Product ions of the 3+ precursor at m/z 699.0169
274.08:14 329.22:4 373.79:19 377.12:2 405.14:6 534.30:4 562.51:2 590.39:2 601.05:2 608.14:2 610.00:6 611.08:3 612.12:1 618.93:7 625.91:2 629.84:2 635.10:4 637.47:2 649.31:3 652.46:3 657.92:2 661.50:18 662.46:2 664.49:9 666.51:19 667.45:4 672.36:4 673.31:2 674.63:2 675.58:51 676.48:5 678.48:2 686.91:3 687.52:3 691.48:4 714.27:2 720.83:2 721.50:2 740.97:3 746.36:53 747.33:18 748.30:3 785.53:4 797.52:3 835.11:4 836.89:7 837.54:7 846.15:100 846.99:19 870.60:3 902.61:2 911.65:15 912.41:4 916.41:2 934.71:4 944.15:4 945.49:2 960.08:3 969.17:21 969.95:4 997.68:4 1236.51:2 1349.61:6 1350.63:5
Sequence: TGDMPLVLHGGTGIPDEMVR
Assignment confidence: near certain, 99%
Chemical formula: C89H147N25O29S2 | Theoretical neutral mass: 2094.0238 Da | Explained intensity: 68% | Backbone bonds with an ion: 10 of 19 | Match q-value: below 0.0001
Peaks accounted for: 534.30 y4; 649.31 y5; 746.36 y6; 373.79 y6++; 916.41 y8; 691.48 y13++; 740.97 y14++; 797.52 y15++; 969.17 y18++; 997.68 y19++; 714.27 b7; 1236.51 b13; 618.93 b13++; 1349.61 b14; 675.58 b14++; 960.08 y18-H2O++; 666.51 b14-H2O++; 377.12 a4; 274.08 b3 or y2; 846.15 y16++ or b17++; 911.65 y17++ or b18++; 747.33 y6 13C; 1350.63 b14 13C

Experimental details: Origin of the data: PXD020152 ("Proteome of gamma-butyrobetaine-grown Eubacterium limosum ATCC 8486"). Sample organism: Eubacterium limosum. The peptides come from proteins digested with trypsin. Spectra were acquired on Orbitrap Fusion. The fragment scans are low resolution (about ±0.5 m/z).